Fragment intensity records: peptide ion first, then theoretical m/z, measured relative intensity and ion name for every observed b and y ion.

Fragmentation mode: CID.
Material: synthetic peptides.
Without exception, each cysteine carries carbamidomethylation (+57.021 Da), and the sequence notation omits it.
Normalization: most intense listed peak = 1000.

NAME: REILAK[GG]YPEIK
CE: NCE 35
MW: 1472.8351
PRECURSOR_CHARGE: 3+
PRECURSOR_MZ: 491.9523
|Peak m/z|INTENSITY|ion|
|:---|:---|:---|
|988.5574|30|b7|
|962.5306|40|y7|
|891.4935|80|y6|
|825.4941|80|b6|
|664.3721|190|b10++|
|649.3555|850|y5|
|607.8300|400|b9++|
|594.8530|40|y9++|
|583.3562|1000|b5|
|543.3087|50|b8++|
|538.3110|50|y8++|
|512.3191|620|b4|
|486.2922|520|y4|
|481.7689|320|y7++|
|446.2504|440|y6++|
|413.2507|250|b6++|
|399.2350|290|b3|
|389.2395|50|y3|
|325.1814|70|y5++|
|292.1818|10|b5++|
|286.1510|40|b2|
|260.1969|560|y2|
|256.6632|10|b4++|
|243.6497|150|y4++|
|147.1128|40|y1|

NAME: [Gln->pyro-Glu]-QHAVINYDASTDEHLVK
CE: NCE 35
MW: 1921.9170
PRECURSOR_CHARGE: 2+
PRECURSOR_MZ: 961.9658
|Peak m/z|INTENSITY|ion|
|:---|:---|:---|
|1776.8187|40|b16|
|1677.7504|80|b15|
|1674.8334|10|y15|
|1603.7963|80|y14|
|1564.6663|50|b14|
|1504.7278|530|y13|
|1427.6074|100|b13|
|1391.6438|1000|y12|
|1298.5648|180|b12|
|1277.6008|420|y11|
|1183.5378|10|b11|
|1114.5375|490|y10|
|1082.4901|40|b10|
|999.5106|460|y9|
|995.4581|160|b9|
|928.4734|290|y8|
|924.4210|330|b8|
|906.4498|30|y16++|
|888.9130|600|b16++|
|841.4414|170|y7|
|839.3788|360|b15++|
|837.9203|170|y15++|
|809.3940|340|b7|
|802.4017|60|y14++|
|782.8368|120|b14++|
|752.8676|40|y13++|
|740.3937|80|y6|
|696.3255|40|y12++|
|646.3307|290|b6|
|639.3041|30|y11++|
|625.3668|150|y5|
|532.2878|340|b5|
|500.2589|10|y9++|
|496.3242|80|y4|
|419.2037|670|b4|
|359.2653|40|y3|
|320.1353|350|b3|

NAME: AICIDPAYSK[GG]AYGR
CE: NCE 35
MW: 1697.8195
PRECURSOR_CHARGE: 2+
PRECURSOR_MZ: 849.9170
|Peak m/z|INTENSITY|ion|
|:---|:---|:---|
|1514.7057|20|y12|
|1467.6937|50|b12|
|1354.6750|110|y11|
|1304.6304|30|b11|
|1241.5909|400|y10|
|1233.5933|30|b10|
|1126.5640|1000|y9|
|1029.5112|40|y8|
|991.4553|20|b9|
|958.4741|100|y7|
|904.4233|100|b8|
|814.3985|20|y13++|
|795.4108|190|y6|
|757.8564|430|y12++|
|741.3600|60|b7|
|708.3787|60|y5|
|677.8411|10|y11++|
|621.2991|30|y10++|
|573.2701|160|b5|
|563.7856|70|y9++|
|466.2408|70|y4|
|458.2432|30|b4|
|395.2037|60|y3|
|345.1591|190|b3|

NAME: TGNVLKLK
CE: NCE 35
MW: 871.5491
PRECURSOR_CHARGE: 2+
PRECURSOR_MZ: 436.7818
|Peak m/z|INTENSITY|ion|
|:---|:---|:---|
|771.5087|70|y7|
|726.4509|370|b7|
|714.4872|310|y6|
|613.3668|60|b6|
|600.4443|400|y5|
|501.3759|1000|y4|
|485.2718|150|b5|
|388.2918|290|y3|
|386.2580|460|y7++|
|372.1878|290|b4|
|357.7473|440|y6++|
|300.7258|30|y5++|
|273.1194|300|b3|
|260.1969|260|y2|
|159.0764|140|b2|
|147.1128|160|y1|

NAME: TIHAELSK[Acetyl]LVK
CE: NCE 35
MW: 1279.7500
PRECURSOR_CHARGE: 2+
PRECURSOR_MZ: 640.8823
|Peak m/z|INTENSITY|ion|
|:---|:---|:---|
|1134.6517|60|b10|
|1066.6255|60|y9|
|1035.5834|40|b9|
|929.5666|230|y8|
|922.4993|20|b8|
|858.5295|130|y7|
|752.3937|20|b7|
|729.4869|60|y6|
|665.3617|30|b6|
|616.4028|60|y5|
|590.3585|20|y10++|
|552.2776|30|b5|
|533.8164|1000|y9++|
|529.3708|20|y4|
|423.2350|30|b4|
|359.2653|10|y3|
|352.1979|90|b3|
|246.1812|10|y2|

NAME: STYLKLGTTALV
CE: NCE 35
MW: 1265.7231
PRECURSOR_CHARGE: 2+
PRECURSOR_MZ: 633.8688
|Peak m/z|INTENSITY|ion|
|:---|:---|:---|
|1149.6514|120|b11|
|1078.6506|190|y10|
|1036.5674|970|b10|
|965.5302|140|b9|
|915.5873|300|y9|
|864.4825|200|b8|
|802.5033|490|y8|
|763.4349|300|b7|
|706.4134|220|b6|
|674.4083|350|y7|
|593.3293|370|b5|
|590.3528|60|y11++|
|575.3293|1000|b11++|
|561.3243|410|y6|
|539.8290|730|y10++|
|518.7873|840|b10++|
|504.3028|240|y5|
|483.2687|30|b9++|
|465.2344|380|b4|
|432.7449|10|b8++|
|403.2551|90|y4|
|352.1503|140|b3|
|302.2074|40|y3|
|231.1703|150|y2|
|189.0870|20|b2|

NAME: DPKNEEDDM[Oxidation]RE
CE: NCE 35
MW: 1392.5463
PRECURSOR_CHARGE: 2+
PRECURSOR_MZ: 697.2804
|Peak m/z|INTENSITY|ion|
|:---|:---|:---|
|1053.3789|30|y8|
|943.3640|10|b8|
|828.3370|20|b7|
|639.7670|1000|y10++|
|591.2406|50|y9++|
|584.2675|20|b5|
|566.2239|20|y4|
|451.1969|30|y3|

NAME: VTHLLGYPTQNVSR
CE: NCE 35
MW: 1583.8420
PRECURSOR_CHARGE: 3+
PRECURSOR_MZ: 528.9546
|Peak m/z|INTENSITY|ion|
|:---|:---|:---|
|982.5356|15|b9|
|801.4213|103|y7|
|784.4352|868|b7|
|705.8724|44|b13++|
|704.3686|59|y6|
|662.3564|103|b12++|
|621.3719|88|b6|
|612.8222|59|b11++|
|603.3209|206|y5|
|567.7988|29|y10++|
|564.3504|191|b5|
|555.8007|118|b10++|
|511.2567|206|y9++|
|491.7715|250|b9++|
|482.7460|59|y8++|
|475.2623|235|y4|
|451.2664|162|b4|
|441.2476|88|b8++|
|401.2143|897|y7++|
|392.7213|1000|b7++|
|361.2194|74|y3|
|338.1823|103|b3|
|302.1641|44|y5++|
|262.1510|74|y2|
|201.1234|15|b2|